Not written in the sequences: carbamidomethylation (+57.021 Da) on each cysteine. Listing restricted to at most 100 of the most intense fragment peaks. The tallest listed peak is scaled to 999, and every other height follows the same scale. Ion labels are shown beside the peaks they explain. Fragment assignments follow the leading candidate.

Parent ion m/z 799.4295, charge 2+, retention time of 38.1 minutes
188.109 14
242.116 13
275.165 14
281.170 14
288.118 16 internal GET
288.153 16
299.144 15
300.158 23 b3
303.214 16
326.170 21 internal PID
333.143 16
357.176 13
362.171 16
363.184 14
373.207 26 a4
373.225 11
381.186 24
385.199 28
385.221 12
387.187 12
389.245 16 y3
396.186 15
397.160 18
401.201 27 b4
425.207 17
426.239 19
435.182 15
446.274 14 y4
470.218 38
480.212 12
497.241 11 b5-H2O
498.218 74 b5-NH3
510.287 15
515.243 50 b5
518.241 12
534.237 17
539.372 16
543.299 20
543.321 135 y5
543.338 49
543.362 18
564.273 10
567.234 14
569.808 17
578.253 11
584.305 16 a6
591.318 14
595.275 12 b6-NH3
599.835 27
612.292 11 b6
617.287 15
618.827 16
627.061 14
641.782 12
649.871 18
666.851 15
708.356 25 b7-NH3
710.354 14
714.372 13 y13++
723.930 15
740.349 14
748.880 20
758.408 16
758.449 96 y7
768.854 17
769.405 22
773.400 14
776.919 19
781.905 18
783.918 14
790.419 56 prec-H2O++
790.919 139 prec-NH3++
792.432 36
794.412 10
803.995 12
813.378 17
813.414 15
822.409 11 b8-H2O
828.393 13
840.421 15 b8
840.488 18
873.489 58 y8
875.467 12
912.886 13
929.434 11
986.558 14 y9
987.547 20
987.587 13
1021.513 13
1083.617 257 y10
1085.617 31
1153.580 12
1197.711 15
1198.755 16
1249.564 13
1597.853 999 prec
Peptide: LGETNPIDSKPGTIR
Probability correct: 0.99
Calculated mass: 1596.8471 Da
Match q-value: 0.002
Measured neutral mass: 1596.844 Da
Peptide ends: one end was not made by the enzyme
Stretches of unproven order: L1-G2, S9-K10, T13-R15

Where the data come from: The protease here was trypsin. Data acquired on timsTOF Pro.